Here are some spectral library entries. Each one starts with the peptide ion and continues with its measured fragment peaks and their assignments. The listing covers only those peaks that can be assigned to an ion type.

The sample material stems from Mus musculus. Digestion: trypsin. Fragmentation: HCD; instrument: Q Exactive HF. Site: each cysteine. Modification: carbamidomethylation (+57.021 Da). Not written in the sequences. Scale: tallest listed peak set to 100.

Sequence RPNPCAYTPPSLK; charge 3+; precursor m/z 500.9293
'129.103','100' "y1-18"
'130.087','32' "y1-17"
'136.076','84' "imm(Y)"
'147.113','57' "y1"
'254.161','33' "b2"
'260.197','34' "y2"
'368.205','35' "b3"
'444.282','25' "y4"
'541.335','47' "y5"
'625.290','11' "b5"
'642.383','8' "y6"
'668.332','29' "a6"
'696.325','20' "b6"
How sure: 99%

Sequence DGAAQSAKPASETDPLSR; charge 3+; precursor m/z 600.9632
'129.066','5' "internal GA"
'145.061','12' "a2"
'158.093','12' "y1-17"
'173.056','45' "b2"
'175.119','35' "y1"
'200.103','11' "internal AQ"
'200.140','8' "internal AK"
'216.098','11' "a3"
'228.134','7' "y4-17^2"
'244.093','43' "b3"
'262.151','6' "y2"
'287.135','6' "a4"
'315.131','8' "b4"
'375.235','4' "y3"
'455.263','8' "y4-17"
'472.289','100' "y4"
'688.363','5' "y6"
'817.407','4' "y7"
'904.441','9' "y8"
'975.475','6' "y9"
'1072.529','42' "y10"
How sure: 99%

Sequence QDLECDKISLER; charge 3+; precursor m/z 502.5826
'133.043','8' "imm(C(cam))"
'158.093','10' "y1-17"
'175.119','48' "y1"
'226.083','18' "b2-18"
'244.129','11' "y4-17^2"
'287.135','8' "y2-17"
'304.162','10' "y2"
'339.167','8' "b3-18"
'417.246','16' "y3"
'468.210','11' "b4-18"
'504.278','100' "y4"
'566.277','8' "y9-18^2"
'617.363','51' "y5"
'743.268','12' "b6-18"
'745.458','15' "y6"
'860.484','10' "y7"
'1020.514','7' "y8"
How sure: 99%

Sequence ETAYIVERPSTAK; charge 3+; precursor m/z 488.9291
'112.087','5' "imm(R-17)"
'129.103','64' "y1-18"
'130.087','31' "y1-17"
'136.076','100' "imm(Y)"
'147.113','35' "y1"
'200.140','11' "y2-18"
'201.124','10' "y2-17"
'203.103','5' "a2"
'213.087','6' "b2-18"
'218.150','7' "y2"
'385.220','5' "internal VER"
'444.252','12' "y8^2"
'500.794','7' "y9^2"
'501.295','8' "y9^2 13C"
'503.282','5' "y5"
'642.357','5' "y6-17"
'659.386','5' "y6"
'788.427','15' "y7"
'887.496','27' "y8"
'1000.582','8' "y9"
How sure: 99%

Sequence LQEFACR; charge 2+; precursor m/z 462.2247
'112.087','6' "imm(R-17)"
'120.081','42' "imm(F)"
'133.043','15' "imm(C(cam))"
'158.093','24' "y1-17"
'175.119','77' "y1"
'225.124','24' "b2-17"
'242.150','24' "b2"
'318.124','31' "y2-17"
'335.150','18' "y2"
'389.162','13' "y3-17"
'396.677','11' "y6-18^2"
'406.187','32' "y3"
'536.230','6' "y4-17"
'553.256','66' "y4"
'664.288','14' "y5-18"
'682.299','100' "y5"
'793.331','34' "y6-17"
'810.357','16' "y6"
How sure: 99%